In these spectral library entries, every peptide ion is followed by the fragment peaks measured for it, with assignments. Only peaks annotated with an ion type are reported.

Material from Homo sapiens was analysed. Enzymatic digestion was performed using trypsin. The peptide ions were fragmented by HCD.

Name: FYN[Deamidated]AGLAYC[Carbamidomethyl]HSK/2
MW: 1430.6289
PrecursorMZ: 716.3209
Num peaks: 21
110.07 37 Imm-H
120.08 83 Imm-F
129.10 18 y1-H2O
130.09 8 y1-NH3
136.08 71 Imm-Y
147.11 13 y1
244.09 8 int(N[Deamidated]AG)
283.14 100 a2
311.14 13 b2
357.18 8 int(N[Deamidated]AGL)
371.20 14 y3
503.74 9 y9^2
531.24 17 y4
561.26 15 y10^2
642.79 8 y11^2
694.30 20 y5
765.33 32 y6
878.42 5 y7
935.44 49 y8
1006.48 13 y9
1121.50 57 y10
Est. probability: 99%

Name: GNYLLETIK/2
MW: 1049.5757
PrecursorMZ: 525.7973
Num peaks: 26
129.10 19 y1-H2O
130.09 17 y1-NH3
136.08 89 Imm-Y
147.11 31 y1
155.05 25 b2-NH3
172.07 49 b2
187.14 7 int(TI-CO)
199.18 14 int(LL-CO)
215.14 5 int(TI)
227.18 5 int(LL)
243.14 8 int(LE)
249.16 20 int(YL-CO)
260.20 15 y2
277.16 5 int(YL)
318.11 5 b3-NH3
326.17 24 int(LET-H2O)
335.14 27 b3
344.18 25 int(LET)
361.25 37 y3
457.27 7 int(LLET)
472.28 15 y4-H2O
490.29 27 y4
585.36 6 y5-H2O
603.37 100 y5
716.46 43 y6
879.53 16 y7
Est. probability: 99%

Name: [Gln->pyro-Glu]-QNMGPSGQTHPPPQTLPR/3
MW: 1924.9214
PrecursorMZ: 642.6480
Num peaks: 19
101.07 13 Imm-Q
104.05 28 Imm-M
110.07 19 Imm-H
175.12 12 y1
226.08 11 b2
230.11 11 int(QT)
357.12 18 b3
404.74 16 y7^2
414.14 14 b4
453.26 46 y8^2
608.28 20 int(PSGQTH)
664.86 19 y12^2
708.38 23 y13^2
711.42 14 y6
756.90 49 y14^2
785.41 34 y15^2
808.47 22 y7
905.52 100 y8
1042.58 9 y9
Est. probability: 99%